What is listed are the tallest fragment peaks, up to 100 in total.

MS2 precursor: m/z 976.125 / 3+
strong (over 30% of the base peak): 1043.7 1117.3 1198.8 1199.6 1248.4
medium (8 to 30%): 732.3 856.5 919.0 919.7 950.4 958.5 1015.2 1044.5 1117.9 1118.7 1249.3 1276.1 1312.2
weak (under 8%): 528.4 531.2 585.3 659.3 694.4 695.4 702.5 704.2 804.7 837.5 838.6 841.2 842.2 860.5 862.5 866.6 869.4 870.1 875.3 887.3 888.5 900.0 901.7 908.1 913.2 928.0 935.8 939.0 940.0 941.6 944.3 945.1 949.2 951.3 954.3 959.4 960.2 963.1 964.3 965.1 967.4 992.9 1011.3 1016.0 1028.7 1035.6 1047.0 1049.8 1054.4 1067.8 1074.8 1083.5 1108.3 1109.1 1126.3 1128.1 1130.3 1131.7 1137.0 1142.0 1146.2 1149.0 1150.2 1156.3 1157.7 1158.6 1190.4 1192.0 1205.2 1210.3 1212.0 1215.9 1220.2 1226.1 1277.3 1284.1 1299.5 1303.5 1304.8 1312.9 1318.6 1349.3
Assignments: b5 at 531.2, b6 at 694.4, b13-18(2+) at 732.3, y23(3+) or b16-18(2+) at 919.0, y17(2+) at 1015.2, y18(2+) at 1043.7, y19(2+) at 1117.3, y20(2+) at 1198.8, y21(2+) or b22(2+) at 1248.4, y22(2+) at 1312.2
Best hit: TAMQVYFGQQVVEEIMDSQRPGC(cam)PR - highly likely
PTMs: carbamidomethylation on C23 | Chemical formula: C124H196N36O40S3 | Bonds covered: 5 of 24 | Residues whose order the peaks leave open: T1-M3, Q4-V5, Q9-R25

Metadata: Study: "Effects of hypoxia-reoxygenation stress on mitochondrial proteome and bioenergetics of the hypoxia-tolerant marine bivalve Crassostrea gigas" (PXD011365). Derived from Magallana gigas. Conditions of this sample: material: gill mitochondria; extract: phosphoprotein-enriched mitochondrial proteins. Digestion of the proteins employed trypsin. Fragments were measured at unit resolution, so match them within 0.5 m/z.